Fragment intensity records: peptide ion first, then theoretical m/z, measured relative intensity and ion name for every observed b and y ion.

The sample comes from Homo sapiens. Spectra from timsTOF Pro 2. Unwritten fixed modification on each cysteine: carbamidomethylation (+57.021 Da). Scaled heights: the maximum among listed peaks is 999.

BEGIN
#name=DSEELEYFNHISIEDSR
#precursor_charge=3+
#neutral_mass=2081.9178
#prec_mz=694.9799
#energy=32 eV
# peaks
353.672   634 y6²⁺
461.151   653 b4
574.235   403 b5
689.302   707 b11²⁺
690.831   634 y11²⁺
703.278   484 b6
706.337   999 y6
755.352   995 y12²⁺
811.894   415 y13²⁺
819.421   603 y7
876.415   530 y14²⁺
940.937   803 y15²⁺
1070.522   407 y9
END

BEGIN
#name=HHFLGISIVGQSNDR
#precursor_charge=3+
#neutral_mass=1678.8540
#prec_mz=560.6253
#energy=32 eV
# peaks
275.125   294 b2
404.189   356 y3
422.194   281 b3
453.253   285 b8²⁺
491.221   292 y4
535.278   312 b4
573.299   334 y11²⁺
592.299   292 b5
619.279   583 y5
676.301   999 y6
695.865   338 b13²⁺
705.383   243 b6
775.369   292 y7
792.415   212 b7
888.453   243 y8
905.499   245 b8
975.485   119 y9
END

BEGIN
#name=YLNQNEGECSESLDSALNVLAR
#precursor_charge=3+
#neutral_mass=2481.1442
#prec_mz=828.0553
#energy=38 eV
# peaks
246.156   585 y2
359.240   753 y3
458.309   761 y4
536.311   898 y10²⁺
572.352   427 y5
633.299   471 b5
685.436   999 y6
756.473   744 y7
762.342   370 b6
767.880   788 y14²⁺
843.505   431 y8
948.406   480 b8
958.532   299 y9
1071.616   616 y10
1108.436   431 b9
1158.648   365 y11
1287.690   348 y12
1324.511   418 b11
1374.722   414 y13
END

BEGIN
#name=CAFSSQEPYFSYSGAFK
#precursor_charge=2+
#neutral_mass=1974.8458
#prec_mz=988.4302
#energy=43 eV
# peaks
232.075   300 b2
294.181   974 y2
365.218   805 y3
379.143   999 b3
422.240   320 y4
466.175   348 b4
509.272   283 y5
553.208   295 b5
672.335   174 y6
681.266   446 b6
759.367   642 y7
810.309   738 b7
906.436   323 y8
907.361   311 b8
1069.499   250 y9
1070.425   210 b9
1166.552   292 y10
1217.493   281 b10
1295.594   331 y11
1304.525   31 b11
1423.653   306 y12
1597.717   255 y14
END

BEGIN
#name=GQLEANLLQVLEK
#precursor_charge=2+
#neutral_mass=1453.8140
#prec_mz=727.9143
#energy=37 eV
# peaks
616.366   666 y5
729.451   999 y6
839.462   641 b8
956.578   136 y8
1027.615   679 y9
1156.657   894 y10
END

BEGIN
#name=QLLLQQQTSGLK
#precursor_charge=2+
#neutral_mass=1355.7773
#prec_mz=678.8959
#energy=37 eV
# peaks
355.234   864 b3
404.250   779 y4
633.357   992 y6
761.415   999 y7
852.494   617 b7
889.474   786 y8
1002.558   638 y9
END